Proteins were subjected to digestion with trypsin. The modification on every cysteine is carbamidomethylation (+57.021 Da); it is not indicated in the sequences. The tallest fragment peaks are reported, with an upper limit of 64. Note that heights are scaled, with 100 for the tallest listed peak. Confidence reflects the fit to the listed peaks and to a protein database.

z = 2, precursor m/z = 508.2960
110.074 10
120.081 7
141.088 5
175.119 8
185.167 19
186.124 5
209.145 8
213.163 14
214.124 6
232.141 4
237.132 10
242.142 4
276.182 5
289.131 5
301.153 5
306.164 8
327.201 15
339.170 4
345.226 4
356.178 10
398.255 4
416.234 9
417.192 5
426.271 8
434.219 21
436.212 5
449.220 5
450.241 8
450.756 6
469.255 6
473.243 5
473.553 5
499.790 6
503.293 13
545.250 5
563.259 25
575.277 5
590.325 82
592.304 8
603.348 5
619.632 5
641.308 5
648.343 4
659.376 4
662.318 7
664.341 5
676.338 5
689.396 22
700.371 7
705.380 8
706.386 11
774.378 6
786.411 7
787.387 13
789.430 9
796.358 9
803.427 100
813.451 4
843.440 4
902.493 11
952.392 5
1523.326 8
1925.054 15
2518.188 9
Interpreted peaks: 175.119 is y(1); 185.167 is a(2); 213.163 is b(2); 232.141 is y(2); 301.153 is int. NVS; 327.201 is b(3); 345.226 is y(3); 398.255 is y(4)-H2O; 426.271 is b(4); 499.790 is precursor-NH3^2; 503.293 is y(5); 590.325 is y(6); 689.396 is y(7); 786.411 is y(8)-NH3; 803.427 is y(8); 902.493 is y(9)
Candidate: IVNVSSALGR, 99%
Modifications: none | Chemical formula: C43H78N14O14 | Monoisotopic mass: 1014.5822 Da | Error: -4.7 ppm | Observed mass: 1014.577 Da